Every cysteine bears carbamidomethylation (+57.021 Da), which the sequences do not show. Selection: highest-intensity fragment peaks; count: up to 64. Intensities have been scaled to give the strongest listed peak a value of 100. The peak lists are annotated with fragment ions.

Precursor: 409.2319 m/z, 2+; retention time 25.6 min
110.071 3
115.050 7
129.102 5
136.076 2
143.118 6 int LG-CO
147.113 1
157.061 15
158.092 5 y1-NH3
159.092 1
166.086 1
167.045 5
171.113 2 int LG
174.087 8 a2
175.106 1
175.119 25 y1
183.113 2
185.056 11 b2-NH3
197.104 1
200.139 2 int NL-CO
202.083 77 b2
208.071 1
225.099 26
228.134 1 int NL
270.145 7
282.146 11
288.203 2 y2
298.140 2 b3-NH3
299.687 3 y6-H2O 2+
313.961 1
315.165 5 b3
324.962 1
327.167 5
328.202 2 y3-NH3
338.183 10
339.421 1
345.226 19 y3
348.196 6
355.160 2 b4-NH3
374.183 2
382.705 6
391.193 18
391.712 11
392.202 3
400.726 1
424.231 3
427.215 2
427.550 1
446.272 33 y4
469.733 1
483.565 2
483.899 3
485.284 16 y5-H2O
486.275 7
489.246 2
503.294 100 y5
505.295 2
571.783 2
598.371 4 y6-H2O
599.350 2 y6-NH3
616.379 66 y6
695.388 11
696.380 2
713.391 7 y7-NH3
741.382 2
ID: SNLGTGLR
Match probability: 0.99
Modifications: none
Intensity explained: 67%
Precursor neutral mass: 816.449 Da

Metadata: Organism: Homo sapiens. Fragmented by HCD.